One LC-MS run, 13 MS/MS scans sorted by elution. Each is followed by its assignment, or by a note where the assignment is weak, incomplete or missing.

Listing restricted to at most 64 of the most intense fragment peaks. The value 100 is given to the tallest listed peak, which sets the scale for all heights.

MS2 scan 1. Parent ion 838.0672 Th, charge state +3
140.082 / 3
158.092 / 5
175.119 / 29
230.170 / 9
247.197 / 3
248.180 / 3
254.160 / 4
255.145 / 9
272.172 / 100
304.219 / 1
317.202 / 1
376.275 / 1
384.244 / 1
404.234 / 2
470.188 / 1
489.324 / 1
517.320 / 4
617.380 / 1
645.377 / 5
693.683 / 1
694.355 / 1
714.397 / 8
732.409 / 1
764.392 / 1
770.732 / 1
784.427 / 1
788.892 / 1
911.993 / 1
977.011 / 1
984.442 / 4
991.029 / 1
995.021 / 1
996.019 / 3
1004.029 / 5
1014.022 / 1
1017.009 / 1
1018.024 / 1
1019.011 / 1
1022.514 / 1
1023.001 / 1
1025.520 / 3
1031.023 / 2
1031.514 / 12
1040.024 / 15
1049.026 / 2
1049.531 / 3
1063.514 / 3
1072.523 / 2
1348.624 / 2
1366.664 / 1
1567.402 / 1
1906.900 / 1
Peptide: [+229.1629]-SSLQSPQRPSSSRPM[+15.9949]SS[+79.9663]DPR, probability 0.20; [+229.1629]-SSLQSPQRPSSSRPM[+15.9949]S[+79.9663]SDPR, probability 0.20; [+229.1629]-SSLQSPQRPSSS[+79.9663]RPM[+15.9949]SSDPR, probability 0.15; [+229.1629]-SSLQSPQRPSS[+79.9663]SRPM[+15.9949]SSDPR, probability 0.15
Interpreted peaks (first sequence): y1 +R = 175.119; y2 +P = 272.172; b1 +[+229.1629]-S = 317.202; b2 +S = 404.234; b3 +L = 517.320; b4 +Q = 645.377; b5 +S = 732.409; y1-NH3 = 158.092; y2-H2O = 254.160; y2-NH3 = 255.145; b5-H2O = 714.397; a3 = 489.324; a4 = 617.380; intact tag = 230.170

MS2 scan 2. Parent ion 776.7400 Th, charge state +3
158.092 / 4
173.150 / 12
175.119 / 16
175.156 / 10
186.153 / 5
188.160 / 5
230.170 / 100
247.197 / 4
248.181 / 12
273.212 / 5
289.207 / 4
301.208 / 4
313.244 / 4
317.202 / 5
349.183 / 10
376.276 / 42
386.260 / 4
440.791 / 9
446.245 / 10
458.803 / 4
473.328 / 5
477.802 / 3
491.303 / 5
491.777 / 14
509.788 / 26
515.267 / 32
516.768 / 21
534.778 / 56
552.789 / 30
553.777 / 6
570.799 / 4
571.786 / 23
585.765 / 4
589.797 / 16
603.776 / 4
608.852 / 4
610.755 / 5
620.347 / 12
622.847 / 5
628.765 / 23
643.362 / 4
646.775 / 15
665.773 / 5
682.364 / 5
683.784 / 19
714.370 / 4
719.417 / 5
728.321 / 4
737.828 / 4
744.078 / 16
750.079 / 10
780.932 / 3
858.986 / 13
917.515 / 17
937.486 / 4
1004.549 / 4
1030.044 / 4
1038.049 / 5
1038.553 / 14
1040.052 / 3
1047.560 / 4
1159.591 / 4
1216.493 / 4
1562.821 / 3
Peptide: [+229.1629]-SES[+79.9663]PK[+229.1629]EQSPTVEDK[+229.1629], probability 0.65; [+229.1629]-SESPK[+229.1629]EQS[+79.9663]PTVEDK[+229.1629], probability 0.35
Interpreted peaks (first sequence): y1 +K[+229.1629] = 376.276; y2 +D = 491.303; y3 +E = 620.347; y4 +V = 719.417; y6 +PT = 917.515; y7 +S = 1004.549; b1 +[+229.1629]-S = 317.202; b2 +E = 446.245; b3-H3PO4 = 515.267; b6-H2O 2+ = 589.797; a1 = 289.207; parent-H3PO4 3+ = 744.078; intact tag = 230.170

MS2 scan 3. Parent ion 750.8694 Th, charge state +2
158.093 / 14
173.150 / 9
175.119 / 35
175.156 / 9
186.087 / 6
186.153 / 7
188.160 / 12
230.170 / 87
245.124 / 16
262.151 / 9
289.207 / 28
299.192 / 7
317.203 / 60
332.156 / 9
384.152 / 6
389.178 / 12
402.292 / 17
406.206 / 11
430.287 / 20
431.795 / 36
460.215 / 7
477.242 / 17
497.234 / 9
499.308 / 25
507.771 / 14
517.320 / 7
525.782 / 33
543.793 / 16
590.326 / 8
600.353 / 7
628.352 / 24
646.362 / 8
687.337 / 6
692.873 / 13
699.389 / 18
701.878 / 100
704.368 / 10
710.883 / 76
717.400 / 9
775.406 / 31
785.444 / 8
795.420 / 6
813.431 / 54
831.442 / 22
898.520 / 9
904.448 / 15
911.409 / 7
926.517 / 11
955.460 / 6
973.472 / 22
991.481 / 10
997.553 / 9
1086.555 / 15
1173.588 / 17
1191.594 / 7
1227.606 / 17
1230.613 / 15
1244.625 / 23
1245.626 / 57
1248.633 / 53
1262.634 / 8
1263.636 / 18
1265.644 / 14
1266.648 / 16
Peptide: [+229.1629]-SIS[+79.9663]EANIAGSSR, probability 0.99
Modified residues: a TMT 6/10/11-plex tag on the N-terminus and phosphorylation on S3
Precursor mass error: +3.9 ppm
Share of listed intensity explained: 55%
Interpreted peaks: y1 +R = 175.119; y2 +S = 262.151; y4 +GS = 406.206; y5 +A = 477.242; y6 +I = 590.326; y7 +N = 704.368; y8 +A = 775.406; y9 +E = 904.448; b1 +[+229.1629]-S = 317.203; b2 +I = 430.287; b6 = 911.409; y1-NH3 = 158.093; y2-NH3 = 245.124; y3-NH3 = 332.156; y4-NH3 = 389.178; y5-NH3 = 460.215; y7-NH3 = 687.337; y10-H3PO4 = 973.472; y11-H3PO4 = 1086.555; b3-H3PO4 = 499.308; b4-H3PO4 = 628.352; b5-H3PO4 = 699.389; b6-H3PO4 = 813.431; b7-H3PO4 = 926.517; b8-H3PO4 = 997.553; a1 = 289.207; a2 = 402.292; parent-H3PO4 2+ = 701.878; internal AN = 186.087; intact tag = 230.170

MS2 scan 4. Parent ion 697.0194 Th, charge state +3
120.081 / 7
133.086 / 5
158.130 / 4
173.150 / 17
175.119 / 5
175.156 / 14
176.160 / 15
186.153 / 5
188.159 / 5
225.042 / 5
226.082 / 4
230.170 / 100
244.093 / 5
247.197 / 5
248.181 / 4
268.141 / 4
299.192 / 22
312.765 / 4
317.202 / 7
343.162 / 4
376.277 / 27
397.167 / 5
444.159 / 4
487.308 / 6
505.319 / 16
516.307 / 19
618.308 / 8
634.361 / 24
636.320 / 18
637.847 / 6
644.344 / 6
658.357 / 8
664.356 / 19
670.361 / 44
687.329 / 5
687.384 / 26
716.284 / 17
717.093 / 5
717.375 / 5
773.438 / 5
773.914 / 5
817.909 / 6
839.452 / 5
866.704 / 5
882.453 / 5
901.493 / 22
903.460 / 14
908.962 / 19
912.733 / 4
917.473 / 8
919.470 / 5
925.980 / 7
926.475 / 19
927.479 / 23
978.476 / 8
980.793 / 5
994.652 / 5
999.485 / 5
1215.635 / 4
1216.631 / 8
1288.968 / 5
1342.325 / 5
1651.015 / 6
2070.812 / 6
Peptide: [+229.1629]-S[+79.9663]FGDVNEIGAREEK[+229.1629], probability 0.99
Modified residues: a TMT 6/10/11-plex tag on the N-terminus, phosphorylation on S1 and a TMT 6/10/11-plex tag on K14
Precursor mass error: +3.3 ppm
Share of listed intensity explained: 44%
Interpreted peaks: y1 +K[+229.1629] = 376.277; y2 +E = 505.319; y3 +E = 634.361; y7 2+ = 516.307; y9 2+ +NE = 637.847; y10 2+ +V = 687.384; b1 +[+229.1629]-S[+79.9663] = 397.167; b4 +FGD = 716.284; y2-H2O = 487.308; y4-NH3 = 773.438; y6-NH3 = 901.493; b4-H3PO4 = 618.308; b5-H3PO4 = 717.375; parent-H3PO4 3+ = 664.356; internal VNE = 343.162; imm F = 120.081; intact tag = 230.170

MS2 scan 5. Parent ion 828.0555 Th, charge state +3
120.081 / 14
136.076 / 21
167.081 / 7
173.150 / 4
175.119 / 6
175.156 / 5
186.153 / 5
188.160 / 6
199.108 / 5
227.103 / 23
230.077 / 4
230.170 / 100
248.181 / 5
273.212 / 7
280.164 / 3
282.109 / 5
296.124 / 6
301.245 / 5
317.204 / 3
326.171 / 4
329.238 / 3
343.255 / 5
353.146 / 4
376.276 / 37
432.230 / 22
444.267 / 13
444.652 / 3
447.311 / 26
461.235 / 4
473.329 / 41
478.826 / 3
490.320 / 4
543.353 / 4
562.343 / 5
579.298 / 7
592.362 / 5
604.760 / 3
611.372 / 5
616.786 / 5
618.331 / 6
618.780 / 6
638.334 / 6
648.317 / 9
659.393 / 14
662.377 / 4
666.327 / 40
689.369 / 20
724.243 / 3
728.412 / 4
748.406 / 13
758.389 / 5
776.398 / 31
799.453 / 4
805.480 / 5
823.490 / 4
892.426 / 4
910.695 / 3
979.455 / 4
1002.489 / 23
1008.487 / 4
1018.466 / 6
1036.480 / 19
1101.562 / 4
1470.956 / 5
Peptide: [+229.1629]-SDFSPESGIADYSAS[+79.9663]PDAK[+229.1629], probability 0.98
Modified residues: a TMT 6/10/11-plex tag on the N-terminus, phosphorylation on S15 and a TMT 6/10/11-plex tag on K19
Precursor mass error: +3.7 ppm
Share of listed intensity explained: 51%
Interpreted peaks: y1 +K[+229.1629] = 376.276; y2 +A = 447.311; y3 +D = 562.343; y4 +P = 659.393; b1 +[+229.1629]-S = 317.204; b2 +D = 432.230; b3 +F = 579.298; b4 +S = 666.327; b6 +PE = 892.426; b7 +S = 979.455; b8 +G = 1036.480; y5-H3PO4 = 728.412; y6-H3PO4 = 799.453; b4-H2O = 648.317; b8-H2O = 1018.466; a4 = 638.334; a8 = 1008.487; imm F = 120.081; imm Y = 136.076; intact tag = 230.170

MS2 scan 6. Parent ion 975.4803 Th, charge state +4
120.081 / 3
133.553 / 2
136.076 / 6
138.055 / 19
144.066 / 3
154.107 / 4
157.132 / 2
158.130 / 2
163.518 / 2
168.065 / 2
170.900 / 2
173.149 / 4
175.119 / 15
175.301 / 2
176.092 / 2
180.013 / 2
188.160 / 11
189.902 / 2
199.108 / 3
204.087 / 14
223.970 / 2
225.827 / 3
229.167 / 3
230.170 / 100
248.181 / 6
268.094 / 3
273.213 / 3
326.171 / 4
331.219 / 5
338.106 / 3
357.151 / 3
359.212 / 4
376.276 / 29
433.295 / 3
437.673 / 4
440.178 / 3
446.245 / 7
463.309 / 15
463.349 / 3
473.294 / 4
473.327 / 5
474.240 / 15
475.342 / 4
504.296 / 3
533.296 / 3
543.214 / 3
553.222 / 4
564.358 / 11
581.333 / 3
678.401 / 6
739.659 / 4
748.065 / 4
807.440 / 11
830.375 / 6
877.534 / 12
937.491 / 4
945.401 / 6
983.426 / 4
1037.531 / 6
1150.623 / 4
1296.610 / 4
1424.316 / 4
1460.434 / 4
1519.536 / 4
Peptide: [+229.1629]-EDM[+15.9949]TGDDEK[+229.1629]TK[+229.1629]DS[+79.9663]PVM[+15.9949]GLLTEENTSK[+229.1629], probability 0.65; [+229.1629]-EDM[+15.9949]T[+79.9663]GDDEK[+229.1629]TK[+229.1629]DSPVM[+15.9949]GLLTEENTSK[+229.1629], probability 0.15; [+229.1629]-EDM[+15.9949]TGDDEK[+229.1629]T[+79.9663]K[+229.1629]DSPVM[+15.9949]GLLTEENTSK[+229.1629], probability 0.10
Interpreted peaks (first sequence): y1 +K[+229.1629] = 376.276; y2 +S = 463.309; y3 +T = 564.358; y4 +N = 678.401; y5 +E = 807.440; y7 +TE = 1037.531; y8 +L = 1150.623; b1 +[+229.1629]-E = 359.212; b2 +D = 474.240; b6-CH4SO = 830.375; b7-CH4SO = 945.401; a1 = 331.219; a2 = 446.245; intact tag = 230.170

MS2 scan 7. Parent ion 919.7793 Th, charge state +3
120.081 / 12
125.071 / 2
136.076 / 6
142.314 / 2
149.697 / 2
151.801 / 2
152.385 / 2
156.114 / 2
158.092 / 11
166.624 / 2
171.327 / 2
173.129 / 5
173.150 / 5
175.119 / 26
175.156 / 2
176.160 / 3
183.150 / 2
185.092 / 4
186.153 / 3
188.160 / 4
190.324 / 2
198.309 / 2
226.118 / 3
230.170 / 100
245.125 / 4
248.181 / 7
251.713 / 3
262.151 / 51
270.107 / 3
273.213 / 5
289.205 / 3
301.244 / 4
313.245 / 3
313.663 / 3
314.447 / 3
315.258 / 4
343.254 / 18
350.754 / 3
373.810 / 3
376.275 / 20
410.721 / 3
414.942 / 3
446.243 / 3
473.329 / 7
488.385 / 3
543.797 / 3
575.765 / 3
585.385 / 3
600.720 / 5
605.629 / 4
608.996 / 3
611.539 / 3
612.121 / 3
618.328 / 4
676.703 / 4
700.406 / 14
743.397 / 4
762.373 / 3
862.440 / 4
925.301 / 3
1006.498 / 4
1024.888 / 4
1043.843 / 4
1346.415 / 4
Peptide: [+229.1629]-LLEDSSSPDRLSDAT[+79.9663]VNTVADSR, probability 0.30; [+229.1629]-LLEDSSSPDRLS[+79.9663]DATVNTVADSR, probability 0.15; [+229.1629]-LLEDSSS[+79.9663]PDRLSDATVNTVADSR, probability 0.15; [+229.1629]-LLEDS[+79.9663]SSPDRLSDATVNTVADSR, probability 0.15
Interpreted peaks (first sequence): y1 +R = 175.119; y2 +S = 262.151; y7 = 762.373; b1 +[+229.1629]-L = 343.254; b3 +LE = 585.385; b4 +D = 700.406; y1-NH3 = 158.092; y2-NH3 = 245.125; a1 = 315.258; intact tag = 230.170

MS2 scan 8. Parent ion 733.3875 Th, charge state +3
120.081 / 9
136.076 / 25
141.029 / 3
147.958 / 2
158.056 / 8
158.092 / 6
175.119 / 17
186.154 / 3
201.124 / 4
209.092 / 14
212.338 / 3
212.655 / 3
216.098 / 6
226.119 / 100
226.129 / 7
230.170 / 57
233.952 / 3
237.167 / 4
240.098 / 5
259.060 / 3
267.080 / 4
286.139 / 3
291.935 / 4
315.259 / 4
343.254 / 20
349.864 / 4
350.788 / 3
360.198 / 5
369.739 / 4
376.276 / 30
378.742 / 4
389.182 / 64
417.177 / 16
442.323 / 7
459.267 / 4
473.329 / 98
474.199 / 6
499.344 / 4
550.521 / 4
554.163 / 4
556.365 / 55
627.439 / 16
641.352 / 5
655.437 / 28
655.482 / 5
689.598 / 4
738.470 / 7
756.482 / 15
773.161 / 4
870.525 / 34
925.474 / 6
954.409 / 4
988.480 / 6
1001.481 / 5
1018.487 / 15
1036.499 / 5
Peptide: [+229.1629]-LVGGVTNLVSGASS[+79.9663]STVANR, probability 0.25; [+229.1629]-LVGGVTNLVSGAS[+79.9663]SSTVANR, probability 0.25; [+229.1629]-LVGGVTNLVSGASSS[+79.9663]TVANR, probability 0.20; [+229.1629]-LVGGVTNLVSGASSST[+79.9663]VANR, probability 0.15
Interpreted peaks (first sequence): y1 +R = 175.119; y3 +AN = 360.198; y4 +V = 459.267; b1 +[+229.1629]-L = 343.254; b2 +V = 442.323; b3 +G = 499.344; b4 +G = 556.365; b5 +V = 655.437; b6 +T = 756.482; b7 +N = 870.525; y1-NH3 = 158.092; y9-H2O = 954.409; y11-H3PO4 = 1018.487; b6-H2O = 738.470; a1 = 315.259; a5 = 627.439; internal SGA = 216.098; intact tag = 230.170

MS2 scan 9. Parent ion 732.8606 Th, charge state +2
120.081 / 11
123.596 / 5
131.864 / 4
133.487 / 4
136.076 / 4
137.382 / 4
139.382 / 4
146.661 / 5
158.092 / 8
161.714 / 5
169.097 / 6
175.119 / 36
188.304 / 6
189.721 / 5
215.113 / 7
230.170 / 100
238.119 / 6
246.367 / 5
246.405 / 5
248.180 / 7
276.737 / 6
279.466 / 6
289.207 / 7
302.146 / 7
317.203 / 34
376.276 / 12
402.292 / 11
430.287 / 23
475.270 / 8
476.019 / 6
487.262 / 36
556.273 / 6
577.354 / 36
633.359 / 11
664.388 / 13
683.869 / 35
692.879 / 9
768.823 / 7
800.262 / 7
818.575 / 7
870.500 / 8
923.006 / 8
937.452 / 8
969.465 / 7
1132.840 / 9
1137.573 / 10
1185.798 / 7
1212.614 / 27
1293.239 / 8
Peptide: [+229.1629]-SIFSFS[+79.9663]PASGR, probability 0.99
Modified residues: a TMT 6/10/11-plex tag on the N-terminus and phosphorylation on S6
Precursor mass error: +3.7 ppm
Share of listed intensity explained: 61%
Interpreted peaks: y1 +R = 175.119; y5 = 487.262; b1 +[+229.1629]-S = 317.203; b2 +I = 430.287; b3 +F = 577.354; b4 +S = 664.388; y1-NH3 = 158.092; y2-NH3 = 215.113; y3-NH3 = 302.146; y9-H3PO4 = 937.452; a1 = 289.207; a2 = 402.292; parent-H3PO4 2+ = 683.869; internal PA = 169.097; imm F = 120.081; intact tag = 230.170

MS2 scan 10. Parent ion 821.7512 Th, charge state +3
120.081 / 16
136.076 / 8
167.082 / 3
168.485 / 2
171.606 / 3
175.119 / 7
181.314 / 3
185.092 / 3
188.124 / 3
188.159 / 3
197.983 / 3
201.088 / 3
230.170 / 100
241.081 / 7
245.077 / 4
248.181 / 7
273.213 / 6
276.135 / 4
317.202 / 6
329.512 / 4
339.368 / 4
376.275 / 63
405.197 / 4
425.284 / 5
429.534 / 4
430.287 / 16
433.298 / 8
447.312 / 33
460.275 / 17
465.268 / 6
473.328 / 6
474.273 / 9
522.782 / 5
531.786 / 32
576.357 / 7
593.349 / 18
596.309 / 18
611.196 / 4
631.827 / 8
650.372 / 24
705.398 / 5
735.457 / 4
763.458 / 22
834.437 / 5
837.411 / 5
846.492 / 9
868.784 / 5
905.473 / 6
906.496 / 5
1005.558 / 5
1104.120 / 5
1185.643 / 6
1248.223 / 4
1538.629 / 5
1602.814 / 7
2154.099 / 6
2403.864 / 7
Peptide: [+229.1629]-SIYGLT[+79.9663]TDEAVVAEEEAK[+229.1629], probability 0.55; [+229.1629]-SIYGLTT[+79.9663]DEAVVAEEEAK[+229.1629], probability 0.40
Interpreted peaks (first sequence): y1 +K[+229.1629] = 376.275; y2 +A = 447.312; y3 +E = 576.357; y4 +E = 705.398; y5 +E = 834.437; y6 +A = 905.473; b1 +[+229.1629]-S = 317.202; b2 +I = 430.287; b3 +Y = 593.349; b4 +G = 650.372; b5 +L = 763.458; y13-H3PO4 = 1602.814; b6-H3PO4 = 846.492; a5 = 735.457; imm Y = 136.076; intact tag = 230.170

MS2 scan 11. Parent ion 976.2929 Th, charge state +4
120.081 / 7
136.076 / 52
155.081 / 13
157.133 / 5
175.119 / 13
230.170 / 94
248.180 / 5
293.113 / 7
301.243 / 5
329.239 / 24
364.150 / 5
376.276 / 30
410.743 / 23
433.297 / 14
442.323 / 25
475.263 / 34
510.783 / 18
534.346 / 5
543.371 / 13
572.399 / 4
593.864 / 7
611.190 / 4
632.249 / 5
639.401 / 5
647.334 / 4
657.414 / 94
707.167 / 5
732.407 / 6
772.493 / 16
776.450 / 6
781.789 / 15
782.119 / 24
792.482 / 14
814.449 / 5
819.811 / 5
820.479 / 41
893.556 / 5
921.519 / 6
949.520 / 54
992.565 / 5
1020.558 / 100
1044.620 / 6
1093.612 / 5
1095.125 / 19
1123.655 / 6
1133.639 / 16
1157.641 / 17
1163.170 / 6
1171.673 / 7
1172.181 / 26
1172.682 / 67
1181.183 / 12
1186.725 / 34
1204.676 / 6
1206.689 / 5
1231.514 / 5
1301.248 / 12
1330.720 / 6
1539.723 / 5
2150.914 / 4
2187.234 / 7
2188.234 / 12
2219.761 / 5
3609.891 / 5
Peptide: [+229.1629]-VLTNYEAIASGLPGTSSQIEK[+229.1629]PK[+229.1629]S[+79.9663]ETGK[+229.1629], probability 0.95
Modified residues: a TMT 6/10/11-plex tag on the N-terminus, a TMT 6/10/11-plex tag on K21, a TMT 6/10/11-plex tag on K23, phosphorylation on S24 and a TMT 6/10/11-plex tag on K28
Precursor mass error: +4.2 ppm
Share of listed intensity explained: 73%
Interpreted peaks: y1 +K[+229.1629] = 376.276; y2 +G = 433.297; y3 +T = 534.346; y13 2+ = 1093.612; y16 3+ +PGT = 814.449; b1 +[+229.1629]-V = 329.239; b2 +L = 442.323; b3 +T = 543.371; b4 +N = 657.414; b5 +Y = 820.479; b6 +E = 949.520; b7 +A = 1020.558; b8 +I = 1133.639; b9 +A = 1204.676; y5-H3PO4 = 732.407; y7-H3PO4 = 1186.725; y7-H3PO4 2+ = 593.864; y8-H3PO4 2+ = 772.493; y10-H3PO4 2+ = 893.556; y13-H3PO4 2+ = 1044.620; y15-H3PO4 2+ = 1123.655; y16-H3PO4 2+ = 1172.181; b4-H2O = 639.401; b11-H2O = 1330.720; a1 = 301.243; a5 = 792.482; a6 = 921.519; a7 = 992.565; internal PG = 155.081; internal YE = 293.113; internal YEA = 364.150; imm Y = 136.076; intact tag = 230.170; y16-H3PO4 2+ isotope = 1172.682

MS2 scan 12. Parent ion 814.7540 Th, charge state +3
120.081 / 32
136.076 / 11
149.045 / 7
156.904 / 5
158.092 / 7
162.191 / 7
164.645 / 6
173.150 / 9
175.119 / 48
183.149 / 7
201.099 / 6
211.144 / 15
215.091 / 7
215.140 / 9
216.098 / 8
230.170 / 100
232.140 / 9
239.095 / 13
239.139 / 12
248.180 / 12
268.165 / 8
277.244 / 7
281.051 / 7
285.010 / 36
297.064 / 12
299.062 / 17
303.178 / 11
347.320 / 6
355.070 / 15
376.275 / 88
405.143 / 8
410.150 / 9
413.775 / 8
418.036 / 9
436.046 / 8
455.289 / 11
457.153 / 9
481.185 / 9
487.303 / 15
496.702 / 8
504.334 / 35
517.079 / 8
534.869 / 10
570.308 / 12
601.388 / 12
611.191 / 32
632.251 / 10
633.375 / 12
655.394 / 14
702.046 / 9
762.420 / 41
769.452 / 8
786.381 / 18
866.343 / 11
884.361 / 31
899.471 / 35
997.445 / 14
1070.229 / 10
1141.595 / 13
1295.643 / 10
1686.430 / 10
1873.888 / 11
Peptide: [+229.1629]-GVS[+79.9663]DSELLELSQLEEQK[+229.1629], probability 0.90; [+229.1629]-GVSDS[+79.9663]ELLELSQLEEQK[+229.1629], probability 0.05
Modified residues: a TMT 6/10/11-plex tag on the N-terminus, phosphorylation on S3 and a TMT 6/10/11-plex tag on K17
Precursor mass error: +2.4 ppm
Share of listed intensity explained: 43%
Interpreted peaks (first sequence): y1 +K[+229.1629] = 376.275; y2 +Q = 504.334; y3 +E = 633.375; y4 +E = 762.420; b6 = 884.361; b7 +L = 997.445; y2-NH3 = 487.303; b4-H3PO4 = 570.308; b6-H3PO4 = 786.381; b6-H2O = 866.343; b7-H3PO4 = 899.471; b9-H3PO4 = 1141.595; intact tag = 230.170

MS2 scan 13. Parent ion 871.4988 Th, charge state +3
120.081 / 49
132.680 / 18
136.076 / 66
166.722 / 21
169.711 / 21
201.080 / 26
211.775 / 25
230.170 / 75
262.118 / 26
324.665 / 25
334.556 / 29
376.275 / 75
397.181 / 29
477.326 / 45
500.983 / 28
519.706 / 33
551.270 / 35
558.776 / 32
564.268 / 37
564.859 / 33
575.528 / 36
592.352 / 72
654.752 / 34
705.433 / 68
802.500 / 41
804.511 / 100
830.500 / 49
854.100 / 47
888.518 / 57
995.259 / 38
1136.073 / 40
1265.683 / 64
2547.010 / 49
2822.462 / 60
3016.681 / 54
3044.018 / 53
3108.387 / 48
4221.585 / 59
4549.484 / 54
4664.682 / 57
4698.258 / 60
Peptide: [+229.1629]-YPGGLLGYVDIGINFVIDTK[+229.1629], probability 0.90
Modified residues: a TMT 6/10/11-plex tag on the N-terminus and a TMT 6/10/11-plex tag on K20
Precursor mass error: +3.0 ppm
Share of listed intensity explained: 34%
Interpreted peaks: y1 +K[+229.1629] = 376.275; y2 +T = 477.326; y3 +D = 592.352; y4 +I = 705.433; y5 +V = 804.511; b6 = 830.500; a6 = 802.500; imm F = 120.081; imm Y = 136.076; intact tag = 230.170

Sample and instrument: This one is from Arabidopsis thaliana. Sample details: material: leaf thylakoid membrane; extract: phosphopeptides (Fe3+-NTA IMAC enrichment); fraction: 03. The peptides result from digestion with trypsin. Acquisition was done on Q Exactive.